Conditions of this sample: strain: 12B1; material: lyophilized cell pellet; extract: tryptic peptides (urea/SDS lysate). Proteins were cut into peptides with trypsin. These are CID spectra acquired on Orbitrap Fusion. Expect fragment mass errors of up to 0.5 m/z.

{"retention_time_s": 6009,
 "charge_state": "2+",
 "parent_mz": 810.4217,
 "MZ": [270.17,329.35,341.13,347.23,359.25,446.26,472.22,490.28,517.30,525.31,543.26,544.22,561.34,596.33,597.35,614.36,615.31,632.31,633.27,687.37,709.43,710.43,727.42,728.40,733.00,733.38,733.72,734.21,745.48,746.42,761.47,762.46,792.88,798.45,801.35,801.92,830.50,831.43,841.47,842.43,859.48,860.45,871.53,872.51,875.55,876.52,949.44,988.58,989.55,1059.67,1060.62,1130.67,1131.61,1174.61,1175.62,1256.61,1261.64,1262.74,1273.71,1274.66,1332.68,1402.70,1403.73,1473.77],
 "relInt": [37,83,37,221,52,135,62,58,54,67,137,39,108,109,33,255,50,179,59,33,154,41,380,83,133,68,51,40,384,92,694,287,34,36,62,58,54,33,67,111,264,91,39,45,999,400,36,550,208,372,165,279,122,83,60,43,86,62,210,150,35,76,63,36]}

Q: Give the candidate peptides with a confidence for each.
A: STVAMAALNPFAVEAK 99%

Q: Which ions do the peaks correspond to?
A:
270.17 → b3-H2O
341.13 → b4-H2O
347.23 → y3
359.25 → b4
446.26 → y4
472.22 → b5-H2O
490.28 → b5
517.30 → y5
543.26 → b6-H2O
544.22 → b6-H2O M+1
561.34 → b6
614.36 → b7-H2O
632.31 → b7
633.27 → b7 M+1
727.42 → b8-H2O
728.40 → b8-H2O M+1
745.48 → b8
746.42 → b8 M+1
761.47 → y7
762.46 → y7 M+1
841.47 → b9-H2O
842.43 → b9-NH3
859.48 → b9
860.45 → b9 M+1
875.55 → y8
876.52 → y8 M+1
988.58 → y9
989.55 → y9 M+1
1059.67 → y10
1060.62 → y10 M+1
1130.67 → y11
1131.61 → y11 M+1
1174.61 → b12
1175.62 → b12 M+1
1256.61 → b13-NH3
1261.64 → y12
1262.74 → y12 M+1
1273.71 → b13
1274.66 → b13 M+1
1332.68 → y13
1402.70 → b14
1403.73 → b14 M+1
1473.77 → b15

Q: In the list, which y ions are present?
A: y3, y4, y5, y7, y8, y9, y10, y11, y12 and y13.

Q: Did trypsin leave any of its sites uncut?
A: It has none.

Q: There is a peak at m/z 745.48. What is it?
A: m/z 745.48 represents b8, namely the first 8 residues (STVAMAAL), charge 1+.